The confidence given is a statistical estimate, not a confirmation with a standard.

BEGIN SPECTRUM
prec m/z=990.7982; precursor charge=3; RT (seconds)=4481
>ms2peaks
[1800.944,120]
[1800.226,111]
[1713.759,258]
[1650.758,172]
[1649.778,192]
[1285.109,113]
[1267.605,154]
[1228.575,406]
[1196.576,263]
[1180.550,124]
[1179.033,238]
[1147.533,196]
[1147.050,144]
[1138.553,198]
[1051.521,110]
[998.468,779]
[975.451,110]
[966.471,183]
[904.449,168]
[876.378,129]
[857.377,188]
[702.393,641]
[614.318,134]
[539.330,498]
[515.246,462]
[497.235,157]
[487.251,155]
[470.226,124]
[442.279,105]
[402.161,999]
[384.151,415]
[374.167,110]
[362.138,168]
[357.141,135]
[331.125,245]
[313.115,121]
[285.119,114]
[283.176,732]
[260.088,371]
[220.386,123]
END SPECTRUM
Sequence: SGDAAIVDM[Oxidation]VPGKPM[Oxidation]CVESFSDYPPLGR [0.99]
Elemental formula: C128H200N32O43S3; Calculated monoisotopic mass: 2969.3609 Da; Share of listed intensity explained: 85%; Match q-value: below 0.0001
Explained peaks:
y4: 442.279
y5: 539.330
y6: 702.393
y8: 904.449
y9: 1051.521
y10: 1138.553
y11: 1267.605
y15: 1713.759
y15++: 857.377
y18++: 998.468
y21++: 1179.033
y22++: 1228.575
y23++: 1285.109
b3: 260.088
b4: 331.125
b5: 402.161
b6: 515.246
b7: 614.318
b9: 876.378
b10: 975.451
y18-CH4SO++: 966.471
y22-CH4SO++: 1196.576
b4-H2O: 313.115
b5-H2O: 384.151
b6-H2O: 497.235
a5: 374.167
a6: 487.251
PGK internal: 283.176
VDM[Oxidation] internal: 362.138

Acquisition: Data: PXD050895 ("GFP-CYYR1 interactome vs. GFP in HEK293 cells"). Source species: Homo sapiens. Sample conditions: strain: HEK293; material: cell lysate; extract: GFP-Trap affinity pull-down. The protease here was trypsin. Instrument: Q Exactive HF-X (fragmentation by HCD).